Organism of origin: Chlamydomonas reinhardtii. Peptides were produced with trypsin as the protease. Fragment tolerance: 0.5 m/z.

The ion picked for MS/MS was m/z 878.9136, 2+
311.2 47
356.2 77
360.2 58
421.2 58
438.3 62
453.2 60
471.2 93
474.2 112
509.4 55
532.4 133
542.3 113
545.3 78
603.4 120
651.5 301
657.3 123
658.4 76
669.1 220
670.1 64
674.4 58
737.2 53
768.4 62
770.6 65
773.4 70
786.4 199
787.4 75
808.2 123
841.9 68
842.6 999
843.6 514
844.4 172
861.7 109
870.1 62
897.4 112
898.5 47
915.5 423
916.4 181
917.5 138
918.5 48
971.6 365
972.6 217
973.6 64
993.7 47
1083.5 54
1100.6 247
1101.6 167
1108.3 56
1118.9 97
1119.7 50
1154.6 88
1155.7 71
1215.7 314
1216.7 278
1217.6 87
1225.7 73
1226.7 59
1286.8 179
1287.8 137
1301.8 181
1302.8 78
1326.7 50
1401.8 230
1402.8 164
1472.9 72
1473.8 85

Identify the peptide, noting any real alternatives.
AAAAADADEEPAAATAAAAK - 99%

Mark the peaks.
ion	m/z
y4	360.2
y6	532.4
y7	603.4
y8	674.4
y10	842.6
y11	971.6
y12	1100.6
y13	1215.7
y14	1286.8
y15	1401.8
y16	1472.9
y16^2	737.2
y18^2	808.2
b5	356.2
b6	471.2
b7	542.3
b8	657.3
b9	786.4
b10	915.5
b12	1083.5
b13	1154.6
b14	1225.7
b15	1326.7
b6-18	453.2
b9-18	768.4
b10-18	897.4
precursor-18^2	870.1
b9 iso1	787.4
y10 iso1	843.6
b10-18 iso1	898.5
b10 iso1	916.4
y11 iso1	972.6
y12 iso1	1101.6
b13 iso1	1155.7
y13 iso1	1216.7
b14 iso1	1226.7
y14 iso1	1287.8
y15 iso1	1402.8

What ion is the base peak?
Identity of m/z 842.6: y10 - the last 10 residues (PAAATAAAAK), charge 1+.